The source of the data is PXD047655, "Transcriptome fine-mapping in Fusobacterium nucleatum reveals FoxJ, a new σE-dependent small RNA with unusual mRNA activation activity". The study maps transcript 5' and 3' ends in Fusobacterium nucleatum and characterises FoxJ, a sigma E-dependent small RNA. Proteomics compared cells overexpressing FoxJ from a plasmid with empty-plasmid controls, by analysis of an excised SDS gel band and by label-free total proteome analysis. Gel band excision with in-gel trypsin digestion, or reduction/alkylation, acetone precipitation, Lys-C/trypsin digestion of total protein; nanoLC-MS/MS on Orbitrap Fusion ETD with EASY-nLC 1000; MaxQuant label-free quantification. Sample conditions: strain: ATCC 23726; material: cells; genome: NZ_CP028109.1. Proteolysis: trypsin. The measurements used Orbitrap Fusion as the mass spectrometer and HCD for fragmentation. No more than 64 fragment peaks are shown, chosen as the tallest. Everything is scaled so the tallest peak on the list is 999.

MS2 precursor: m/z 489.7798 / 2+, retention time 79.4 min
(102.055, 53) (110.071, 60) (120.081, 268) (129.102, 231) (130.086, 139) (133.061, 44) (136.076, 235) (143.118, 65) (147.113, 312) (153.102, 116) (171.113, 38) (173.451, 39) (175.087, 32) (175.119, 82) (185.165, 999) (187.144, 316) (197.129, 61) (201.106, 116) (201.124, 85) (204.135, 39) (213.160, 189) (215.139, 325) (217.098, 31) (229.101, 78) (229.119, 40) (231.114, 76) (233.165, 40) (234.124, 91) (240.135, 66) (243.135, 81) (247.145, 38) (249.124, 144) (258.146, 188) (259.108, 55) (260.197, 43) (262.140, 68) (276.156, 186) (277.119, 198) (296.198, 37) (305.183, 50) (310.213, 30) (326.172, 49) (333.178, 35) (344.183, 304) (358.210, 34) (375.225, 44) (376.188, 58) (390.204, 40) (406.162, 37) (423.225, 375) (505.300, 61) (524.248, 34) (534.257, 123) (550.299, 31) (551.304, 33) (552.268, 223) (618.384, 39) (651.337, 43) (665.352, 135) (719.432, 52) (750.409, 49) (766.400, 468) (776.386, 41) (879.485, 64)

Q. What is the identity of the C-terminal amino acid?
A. Lysine, i.e. K.

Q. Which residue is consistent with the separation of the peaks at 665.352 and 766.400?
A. Gap of 101.048 observed, consistent with residue mass 101.048 for threonine (T).

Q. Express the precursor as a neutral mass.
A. It is 977.545 Da, since (m/z − 1.00728) × 2 gives that value.

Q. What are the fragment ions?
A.
- immonium E, 102.055
- immonium F, 120.081
- y1-H2O, 129.102
- y1-NH3, 130.086
- y1, 147.113
- a2, 185.165
- internal-IT-CO, 187.144
- internal-IT-H2O, 197.129
- b2, 213.160
- internal-IT, 215.139
- internal-LE, 243.135
- internal-EF-CO, 249.124
- y2-H2O, 258.146
- internal-EF-H2O, 259.108
- y2, 276.156
- internal-EF, 277.119
- b3-H2O, 296.198
- internal-TLE-H2O, 326.172
- y5++, 333.178
- internal-TLE, 344.183
- internal-LEF, 390.204
- internal-EFE, 406.162
- y3, 423.225
- y4-H2O, 534.257
- y4, 552.268
- y5, 665.352
- y6, 766.400
- y7, 879.485

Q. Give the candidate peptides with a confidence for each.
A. VITLEFEK
Match confidence: confident, 99%

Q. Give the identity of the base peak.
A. m/z 185.165 is a2: the first 2 residues (VI), charge 1+, minus CO.

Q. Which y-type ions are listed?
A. y1, y2, y3, y4, y5, y6 and y7.